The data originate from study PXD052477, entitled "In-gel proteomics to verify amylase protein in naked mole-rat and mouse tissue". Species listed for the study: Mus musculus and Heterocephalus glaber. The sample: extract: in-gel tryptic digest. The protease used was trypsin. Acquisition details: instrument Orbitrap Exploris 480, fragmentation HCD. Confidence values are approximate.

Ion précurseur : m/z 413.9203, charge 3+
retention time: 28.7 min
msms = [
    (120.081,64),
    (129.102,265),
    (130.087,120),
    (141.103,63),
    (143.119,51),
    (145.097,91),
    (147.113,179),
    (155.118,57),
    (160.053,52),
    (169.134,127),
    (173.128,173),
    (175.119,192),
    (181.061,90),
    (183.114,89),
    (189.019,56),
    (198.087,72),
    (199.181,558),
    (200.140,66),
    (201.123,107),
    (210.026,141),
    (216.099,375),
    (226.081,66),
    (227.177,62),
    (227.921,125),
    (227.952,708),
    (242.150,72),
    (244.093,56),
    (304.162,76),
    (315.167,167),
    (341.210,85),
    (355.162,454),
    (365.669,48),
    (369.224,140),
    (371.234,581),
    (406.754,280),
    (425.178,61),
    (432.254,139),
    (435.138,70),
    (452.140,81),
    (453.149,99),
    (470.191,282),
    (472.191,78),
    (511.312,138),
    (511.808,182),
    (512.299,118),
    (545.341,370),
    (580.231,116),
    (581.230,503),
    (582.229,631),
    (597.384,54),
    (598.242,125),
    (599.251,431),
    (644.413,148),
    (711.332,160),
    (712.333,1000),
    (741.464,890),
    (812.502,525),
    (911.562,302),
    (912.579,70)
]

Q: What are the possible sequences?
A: {"LSQVAPVLKER": "99%"}

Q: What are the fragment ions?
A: y1 175.119 | y2 304.162 | y3 432.254 | y4 545.341 | y5 644.413 | y6 741.464 | y6++ 371.234 | y7 812.502 | y7++ 406.754 | y8 911.562 | b2 201.123 | y9-H2O++ 511.312 | y9-NH3++ 511.808 | b2-H2O 183.114 | a2 173.128 | internal SQV 315.167

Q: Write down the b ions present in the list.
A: b2.